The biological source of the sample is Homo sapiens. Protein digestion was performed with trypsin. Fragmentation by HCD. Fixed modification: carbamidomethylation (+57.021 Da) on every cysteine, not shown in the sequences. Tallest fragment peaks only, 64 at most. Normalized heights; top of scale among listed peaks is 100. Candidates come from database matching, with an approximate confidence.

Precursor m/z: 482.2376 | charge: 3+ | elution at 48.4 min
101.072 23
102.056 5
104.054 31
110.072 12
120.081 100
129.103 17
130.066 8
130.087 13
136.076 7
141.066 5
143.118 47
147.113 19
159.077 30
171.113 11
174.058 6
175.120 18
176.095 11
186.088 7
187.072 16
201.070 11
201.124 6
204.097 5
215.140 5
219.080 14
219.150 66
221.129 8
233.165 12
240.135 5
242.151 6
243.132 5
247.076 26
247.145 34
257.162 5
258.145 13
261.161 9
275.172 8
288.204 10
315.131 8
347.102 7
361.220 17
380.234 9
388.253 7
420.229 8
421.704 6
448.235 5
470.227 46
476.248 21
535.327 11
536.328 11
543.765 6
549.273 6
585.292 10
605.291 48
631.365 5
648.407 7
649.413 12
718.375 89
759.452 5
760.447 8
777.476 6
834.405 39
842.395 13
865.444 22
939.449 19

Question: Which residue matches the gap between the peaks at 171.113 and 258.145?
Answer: gap=87.032; residue=serine (S); residue mass=87.032

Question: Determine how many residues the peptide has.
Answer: Residue count: 13.

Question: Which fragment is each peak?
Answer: y1 +R 175.120 | y2 +L 288.204 | y3 +C 448.235 | y4 +H 585.292 | y7 +GAE 842.395 | y7^2 421.704 | y8 +P 939.449 | y8^2 470.227 | y9^2 +F 543.765 | b2 +GL 171.113 | b3 +S 258.145 | b3-H2O 240.135 | a2 143.118 | Imm-E 102.056 | Imm-H 110.072 | Imm-F 120.081

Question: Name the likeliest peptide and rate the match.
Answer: GLSTFPGAEHCLR
Estimated probability: 0.99
Probable second peptide in the scan: DAQIFIQK, 2+, precursor 481.77. Ions: y1 147.113 | b2 187.072 | y2 275.172 | b3 315.131 | y3 388.253 | y4 535.327 | y5 648.407